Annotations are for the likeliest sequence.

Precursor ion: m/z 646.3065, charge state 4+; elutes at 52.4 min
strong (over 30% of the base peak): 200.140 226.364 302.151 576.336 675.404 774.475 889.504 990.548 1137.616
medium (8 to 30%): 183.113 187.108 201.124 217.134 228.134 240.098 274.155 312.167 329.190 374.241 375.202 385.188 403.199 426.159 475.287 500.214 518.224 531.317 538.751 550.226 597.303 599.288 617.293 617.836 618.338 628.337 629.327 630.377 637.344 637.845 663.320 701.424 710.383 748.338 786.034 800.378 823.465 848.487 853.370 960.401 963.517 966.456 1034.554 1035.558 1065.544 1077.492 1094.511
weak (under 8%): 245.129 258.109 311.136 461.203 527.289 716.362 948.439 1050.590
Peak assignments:
200.140  a_2
228.134  b_2
518.224  y_12^3
550.226  y_4
618.338  b_6-H2O
663.320  y_5
800.378  y_6
960.401  y_7
First choice: NLLGTHLGHSAIYNMC[Carbamidomethyl]HLMEDR [90%]
Modified residues: carbamidomethylation on C16; Mass error: -0.7 ppm; Explained intensity: 11%; Cleavages seen: 6 of 21; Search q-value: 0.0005; Source protein: Tuberin (TSC2, P49815); Position in protein: 262-283; Organism: Homo sapiens; Neutral mass: 2581.197 Da
Apparently also in the isolation window: GPFTDVVTTNLK (2+), giving b_3 302.151, y_3 374.241, b_4 403.199, y_4 475.287, y_5 576.336, b_6 617.293, y_6 675.404, b_7 716.362, y_7 774.475, y_9 990.548, y_10 1137.616

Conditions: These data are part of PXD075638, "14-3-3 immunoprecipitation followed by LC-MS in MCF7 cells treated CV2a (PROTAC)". The sample comes from Homo sapiens. Conditions of this sample: strain: MCF7; material: cells; extract: pan-14-3-3 immunoprecipitation. The protease used was trypsin. Spectra were acquired by HCD fragmentation; the instrument was Orbitrap Exploris 480.